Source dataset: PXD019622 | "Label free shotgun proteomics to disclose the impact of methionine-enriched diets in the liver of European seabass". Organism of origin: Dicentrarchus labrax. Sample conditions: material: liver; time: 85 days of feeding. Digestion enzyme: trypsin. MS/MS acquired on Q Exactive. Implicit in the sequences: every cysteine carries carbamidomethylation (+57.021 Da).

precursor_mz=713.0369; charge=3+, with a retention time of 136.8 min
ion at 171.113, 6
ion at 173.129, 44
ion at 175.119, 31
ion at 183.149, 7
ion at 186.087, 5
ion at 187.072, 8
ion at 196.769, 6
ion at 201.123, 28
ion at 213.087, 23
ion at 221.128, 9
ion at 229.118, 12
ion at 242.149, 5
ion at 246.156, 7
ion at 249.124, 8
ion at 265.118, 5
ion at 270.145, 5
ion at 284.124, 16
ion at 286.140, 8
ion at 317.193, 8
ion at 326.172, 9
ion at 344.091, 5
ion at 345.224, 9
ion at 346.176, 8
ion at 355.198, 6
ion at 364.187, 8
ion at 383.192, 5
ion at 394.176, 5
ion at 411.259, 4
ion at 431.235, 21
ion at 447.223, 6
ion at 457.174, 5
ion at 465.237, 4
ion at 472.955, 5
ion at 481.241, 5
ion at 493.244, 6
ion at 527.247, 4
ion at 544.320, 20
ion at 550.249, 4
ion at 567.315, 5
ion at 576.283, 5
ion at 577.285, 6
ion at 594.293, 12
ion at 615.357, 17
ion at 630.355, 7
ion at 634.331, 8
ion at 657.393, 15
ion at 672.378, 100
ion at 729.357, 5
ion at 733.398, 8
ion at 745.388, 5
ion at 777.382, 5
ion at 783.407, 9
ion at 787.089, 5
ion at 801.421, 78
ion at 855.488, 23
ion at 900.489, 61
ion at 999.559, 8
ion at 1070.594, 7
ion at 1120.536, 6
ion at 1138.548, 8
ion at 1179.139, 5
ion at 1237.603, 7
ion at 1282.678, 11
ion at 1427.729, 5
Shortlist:
- TVYTFVGSPDAVVEGALNAAR [confident]
Modified residues: none | Formula: C95H149N25O31 | Error: +1.7 ppm | Intensity explained: 76% | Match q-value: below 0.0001 | Residues whose order the peaks leave open: T1-V2, F5-S8, P9-D10
Explained peaks:
| m/z | ion |
|---|---|
| 171.113 | int. AV |
| 173.129 | a2 |
| 175.119 | y1 |
| 186.087 | int. NA |
| 187.072 | int. DA |
| 201.123 | b2 |
| 213.087 | int. PD |
| 221.128 | int. TF-CO |
| 229.118 | int. VE |
| 242.149 | int. GAL |
| 246.156 | y2 |
| 249.124 | int. TF |
| 265.118 | int. YT |
| 284.124 | int. PDA |
| 286.140 | int. DAV |
| 317.193 | y3 |
| 346.176 | b3-H2O |
| 364.187 | b3 |
| 383.192 | int. PDAV |
| 431.235 | y4 |
| 447.223 | b4-H2O |
| 465.237 | b4 |
| 544.320 | y5 |
| 594.293 | b5-H2O |
| 615.357 | y6 |
| 672.378 | y7 |
| 783.407 | y8-H2O |
| 801.421 | y8 |
| 900.489 | y9 |
| 999.559 | y10 |
| 1070.594 | y11 |
| 1120.536 | b11-H2O |
| 1138.548 | b11 |
| 1237.603 | b12 |
| 1282.678 | y13 |